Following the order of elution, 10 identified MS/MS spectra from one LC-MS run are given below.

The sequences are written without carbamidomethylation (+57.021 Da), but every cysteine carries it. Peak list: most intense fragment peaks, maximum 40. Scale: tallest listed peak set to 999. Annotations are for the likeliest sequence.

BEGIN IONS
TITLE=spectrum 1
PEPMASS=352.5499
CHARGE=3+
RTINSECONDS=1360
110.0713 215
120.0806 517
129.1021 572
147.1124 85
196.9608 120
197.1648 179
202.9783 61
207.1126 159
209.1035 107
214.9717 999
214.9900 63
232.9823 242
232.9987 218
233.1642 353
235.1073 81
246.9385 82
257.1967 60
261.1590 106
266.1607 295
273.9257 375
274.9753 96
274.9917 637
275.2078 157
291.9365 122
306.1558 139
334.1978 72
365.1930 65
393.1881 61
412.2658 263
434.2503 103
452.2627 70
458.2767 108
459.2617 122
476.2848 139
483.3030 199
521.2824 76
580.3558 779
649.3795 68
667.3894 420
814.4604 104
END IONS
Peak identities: 147.11 is y1+; 275.21 is y2+; 412.27 is y3+; 483.30 is y4+; 580.36 is y5+; 667.39 is y6+; 334.20 is y6++; 814.46 is y7+; 476.28 is b4+; 129.10 is y1-H2O+; 257.20 is y2-H2O+; 649.38 is y6-H2O+; 458.28 is b4-H2O+; 459.26 is b4-NH3+; 306.16 is int(PAH); 393.19 is int(SPAH); 434.25 is int(PAHK); 110.07 is Imm-H; 120.08 is Imm-F
Possible peptides:
1) KLFSPAHKK (0.99)
Mods: none
Formula: C50H82N14O11
Protein's organism: Homo sapiens

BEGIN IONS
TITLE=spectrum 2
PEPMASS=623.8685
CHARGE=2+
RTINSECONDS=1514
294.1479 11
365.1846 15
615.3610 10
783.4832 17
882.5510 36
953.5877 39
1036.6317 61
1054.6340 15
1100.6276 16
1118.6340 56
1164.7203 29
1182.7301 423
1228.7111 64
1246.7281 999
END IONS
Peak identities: 294.15 is y2+; 365.18 is y3+; 783.48 is b7+; 882.55 is b8+; 953.59 is b9+; 1100.63 is b10+; 1036.63 is b10-CH4SO+; 615.36 is parent-NH3++; 1246.73 is parent+
Possible peptides:
1) AVRTLNKVAM[Oxidation]K (0.85)
2) VKAKAREVAM[Oxidation]K (0.05)
Another sequence also explains some of the peaks.
Mods: oxidation on M10
Formula: C53H99N17O15S

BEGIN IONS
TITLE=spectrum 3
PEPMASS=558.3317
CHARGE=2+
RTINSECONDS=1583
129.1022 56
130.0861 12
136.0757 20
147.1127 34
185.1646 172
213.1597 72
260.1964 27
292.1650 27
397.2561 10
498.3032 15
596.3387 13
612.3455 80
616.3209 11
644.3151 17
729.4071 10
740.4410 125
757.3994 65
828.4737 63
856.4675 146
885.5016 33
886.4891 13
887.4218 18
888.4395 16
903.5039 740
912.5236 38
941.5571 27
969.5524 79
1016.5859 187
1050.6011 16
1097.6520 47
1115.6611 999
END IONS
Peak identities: 147.11 is y1+; 260.20 is y2+; 397.26 is y3+; 498.30 is y4+; 612.35 is y5+; 740.44 is y6+; 903.50 is y7+; 1016.59 is y8+; 213.16 is b2+; 856.47 is b7+; 969.55 is b8+; 129.10 is y1-H2O+; 130.09 is y1-NH3+; 885.50 is y7-H2O+; 185.16 is a2+; 828.47 is a7+; 941.56 is a8+; 1115.66 is parent+; 292.17 is int(YK); 136.08 is Imm-Y
Possible peptides:
1) VIYKNTHIK (0.99)
Mods: none
Formula: C52H86N14O13
Protein's organism: Homo sapiens

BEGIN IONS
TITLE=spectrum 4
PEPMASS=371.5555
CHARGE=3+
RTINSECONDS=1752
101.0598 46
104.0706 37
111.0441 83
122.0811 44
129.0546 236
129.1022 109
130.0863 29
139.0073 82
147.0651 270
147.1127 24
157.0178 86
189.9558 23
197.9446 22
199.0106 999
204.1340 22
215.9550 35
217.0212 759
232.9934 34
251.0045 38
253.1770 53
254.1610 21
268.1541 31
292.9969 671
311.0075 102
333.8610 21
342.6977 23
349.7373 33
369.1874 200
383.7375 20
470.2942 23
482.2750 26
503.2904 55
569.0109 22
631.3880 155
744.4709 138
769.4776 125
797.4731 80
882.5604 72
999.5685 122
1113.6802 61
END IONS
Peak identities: 503.29 is y4+; 631.39 is y5+; 744.47 is y6+; 254.16 is b2+; 369.19 is b3+; 482.28 is b4+; 383.74 is b6++
Possible peptides:
1) RPDLKRQSL (0.90)
Mods: none
Formula: C47H85N17O14
Protein's organism: Homo sapiens

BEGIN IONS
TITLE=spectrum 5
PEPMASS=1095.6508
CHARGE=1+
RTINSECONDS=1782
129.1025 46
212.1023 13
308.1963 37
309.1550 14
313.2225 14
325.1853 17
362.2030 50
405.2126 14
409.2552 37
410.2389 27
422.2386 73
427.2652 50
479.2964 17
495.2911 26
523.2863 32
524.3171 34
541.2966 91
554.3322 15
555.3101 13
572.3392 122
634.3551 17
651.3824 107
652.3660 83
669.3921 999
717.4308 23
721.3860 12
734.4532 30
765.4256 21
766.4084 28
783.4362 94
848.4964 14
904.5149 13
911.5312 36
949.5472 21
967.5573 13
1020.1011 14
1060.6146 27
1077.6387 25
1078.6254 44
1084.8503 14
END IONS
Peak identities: 362.20 is y3+; 572.34 is y5+; 669.39 is y6+; 783.44 is y7+; 911.53 is y8+; 313.22 is b3+; 427.27 is b4+; 524.32 is b5+; 734.45 is b7+; 848.50 is b8+; 949.55 is b9+; 129.10 is y1-H2O+; 554.33 is y5-H2O+; 555.31 is y5-NH3+; 651.38 is y6-H2O+; 652.37 is y6-NH3+; 765.43 is y7-H2O+; 766.41 is y7-NH3+; 717.43 is b7-NH3+; 1077.64 is parent-H2O+; 1078.63 is parent-NH3+; 212.10 is int(NP); 308.20 is int(PPI); 309.16 is int(NPP); 325.19 is int(PIN); 422.24 is int(NPPI); 523.29 is int(PPINT)
Possible peptides:
1) ALKNPPINTK (0.99)
Mods: none
Formula: C49H86N14O14
Protein's organism: Homo sapiens

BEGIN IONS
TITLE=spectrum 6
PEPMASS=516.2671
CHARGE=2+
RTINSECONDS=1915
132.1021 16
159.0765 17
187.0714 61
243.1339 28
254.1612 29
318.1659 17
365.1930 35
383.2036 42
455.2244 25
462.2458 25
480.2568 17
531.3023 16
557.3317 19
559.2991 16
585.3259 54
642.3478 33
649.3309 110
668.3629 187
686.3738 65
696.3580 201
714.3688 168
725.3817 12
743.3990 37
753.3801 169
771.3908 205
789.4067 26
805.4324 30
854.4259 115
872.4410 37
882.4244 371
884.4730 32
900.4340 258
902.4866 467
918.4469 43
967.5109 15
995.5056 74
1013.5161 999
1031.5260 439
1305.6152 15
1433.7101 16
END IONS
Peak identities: 132.10 is y1+; 318.17 is y3+; 455.22 is y4+; 649.33 is y6+; 805.43 is y7+; 902.49 is y8+; 383.20 is b3+; 480.26 is b4+; 714.37 is b6+; 771.39 is b7+; 900.43 is b8+; 243.13 is y2-H2O+; 884.47 is y8-H2O+; 365.19 is b3-H2O+; 462.25 is b4-H2O+; 559.30 is b5-H2O+; 696.36 is b6-H2O+; 753.38 is b7-H2O+; 882.42 is b8-H2O+; 686.37 is a6+; 743.40 is a7+; 872.44 is a8+; 1031.53 is parent+; 159.08 is int(GE-CO); 187.07 is int(GE); 254.16 is int(PR); 585.33 is int(PRPPH); 642.35 is int(PRPPHG)
Possible peptides:
1) EPRPPHGEL (0.99)
Mods: none
Formula: C45H70N14O14
Protein's organism: Homo sapiens

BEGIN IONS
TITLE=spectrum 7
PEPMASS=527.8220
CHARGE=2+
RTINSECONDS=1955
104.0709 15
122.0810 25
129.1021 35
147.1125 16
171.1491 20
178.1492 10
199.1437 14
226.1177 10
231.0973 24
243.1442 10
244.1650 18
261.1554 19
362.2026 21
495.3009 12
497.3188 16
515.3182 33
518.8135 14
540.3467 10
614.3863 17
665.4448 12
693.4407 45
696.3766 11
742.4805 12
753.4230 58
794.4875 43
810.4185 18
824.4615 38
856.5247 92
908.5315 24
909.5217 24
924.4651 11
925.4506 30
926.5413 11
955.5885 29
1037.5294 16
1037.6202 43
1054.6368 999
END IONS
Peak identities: 147.11 is y1+; 261.16 is y2+; 362.20 is y3+; 497.32 is b4+; 693.44 is b6+; 794.49 is b7+; 908.53 is b8+; 129.10 is y1-H2O+; 243.14 is y2-H2O+; 665.44 is a6+; 518.81 is parent-H2O++; 1054.64 is parent+
Possible peptides:
1) ILRNPVTNK (0.90)
Mods: none
Formula: C46H83N15O13
Protein's organism: Homo sapiens
Probably co-isolated: VVNKVPLTGK (2+, m/z 527.84): 199.14 is b2+; 515.32 is y5+; 540.35 is b5+; 614.39 is y6+; 742.48 is y7+; 856.52 is y8+; 955.59 is y9+

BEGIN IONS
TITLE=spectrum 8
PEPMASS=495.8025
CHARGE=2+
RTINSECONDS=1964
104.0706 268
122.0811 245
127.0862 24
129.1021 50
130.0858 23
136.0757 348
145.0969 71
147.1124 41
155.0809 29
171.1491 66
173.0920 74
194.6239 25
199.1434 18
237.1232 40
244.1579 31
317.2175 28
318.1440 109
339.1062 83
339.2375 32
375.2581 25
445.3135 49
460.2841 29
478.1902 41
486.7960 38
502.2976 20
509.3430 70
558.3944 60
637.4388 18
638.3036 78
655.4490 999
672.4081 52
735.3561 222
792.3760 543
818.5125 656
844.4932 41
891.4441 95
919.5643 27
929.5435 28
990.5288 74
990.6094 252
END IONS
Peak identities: 147.11 is y1+; 317.22 is y3+; 445.31 is y4+; 558.39 is y5+; 655.45 is y6+; 818.51 is y7+; 919.56 is y8+; 460.28 is y8++; 173.09 is b2+; 844.49 is b8+; 129.10 is y1-H2O+; 130.09 is y1-NH3+; 155.08 is b2-H2O+; 318.14 is b3-H2O+; 145.10 is a2+; 486.80 is parent-H2O++; 339.24 is int(PIK); 509.34 is int(PIKAV); 136.08 is Imm-Y
Possible peptides:
1) ATYPIKAVK (0.99)
Mods: none
Formula: C47H79N11O12
Protein's organism: Homo sapiens

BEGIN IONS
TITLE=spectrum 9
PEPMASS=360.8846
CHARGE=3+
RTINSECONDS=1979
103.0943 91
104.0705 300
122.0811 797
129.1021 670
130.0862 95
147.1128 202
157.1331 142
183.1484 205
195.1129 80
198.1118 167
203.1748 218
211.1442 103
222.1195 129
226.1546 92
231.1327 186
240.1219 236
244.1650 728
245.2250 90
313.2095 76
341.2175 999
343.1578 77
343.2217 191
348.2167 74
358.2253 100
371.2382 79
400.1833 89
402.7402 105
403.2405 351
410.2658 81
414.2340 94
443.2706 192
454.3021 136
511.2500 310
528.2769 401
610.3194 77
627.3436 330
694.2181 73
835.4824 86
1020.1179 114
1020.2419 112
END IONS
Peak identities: 147.11 is y1+; 244.17 is y2+; 341.22 is y3+; 454.30 is y4+; 414.23 is b4+; 528.28 is b5+; 627.34 is b6+; 129.10 is y1-H2O+; 130.09 is y1-NH3+; 226.15 is y2-H2O+; 211.14 is b2-NH3+; 511.25 is b5-NH3+; 610.32 is b6-NH3+; 195.11 is int(PP); 343.16 is int(ENV); 400.18 is int(VGEN)
Possible peptides:
1) KVGENVLPPK (0.99)
Mods: none
Formula: C49H85N13O14
Protein's organism: Homo sapiens

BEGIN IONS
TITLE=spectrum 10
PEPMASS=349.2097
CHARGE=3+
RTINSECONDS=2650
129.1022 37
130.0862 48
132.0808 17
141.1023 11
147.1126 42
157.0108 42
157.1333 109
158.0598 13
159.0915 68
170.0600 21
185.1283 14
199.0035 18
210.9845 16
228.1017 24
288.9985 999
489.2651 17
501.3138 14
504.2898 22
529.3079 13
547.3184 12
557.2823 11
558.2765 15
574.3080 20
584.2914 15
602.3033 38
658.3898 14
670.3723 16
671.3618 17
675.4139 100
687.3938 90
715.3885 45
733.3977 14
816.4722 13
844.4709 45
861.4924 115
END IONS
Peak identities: 147.11 is y1+; 675.41 is y6+; 861.49 is y7+; 185.13 is b2+; 129.10 is y1-H2O+; 130.09 is y1-NH3+; 658.39 is y6-NH3+; 844.47 is y7-NH3+; 157.13 is a2+; 159.09 is Imm-W
Possible peptides:
1) ALWGRTTLK (0.90)
Mods: none
Formula: C48H80N14O12
Protein's organism: Homo sapiens

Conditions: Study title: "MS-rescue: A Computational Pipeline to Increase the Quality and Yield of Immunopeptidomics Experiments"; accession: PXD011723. Sampled organism(s): Homo sapiens. Detergent lysis, W6/32 anti-HLA class I immunoprecipitation, acid elution, reversed-phase prefractionation pooled into two fractions (odd/even), nano-UPLC-MS/MS on Orbitrap Fusion Lumos, unspecific cleavage, label-free. Experimental condition: strain: Jurkat; material: cells; health: T-cell acute lymphoblastic leukemia; treatment: lysis with sodium deoxycholate; dose: 0.25% (w/v); extract: HLA class I immunoprecipitation (W6/32); fraction: pooled odd fractions. These are peptides measured without any protease digest. These spectra were measured on Orbitrap Fusion Lumos.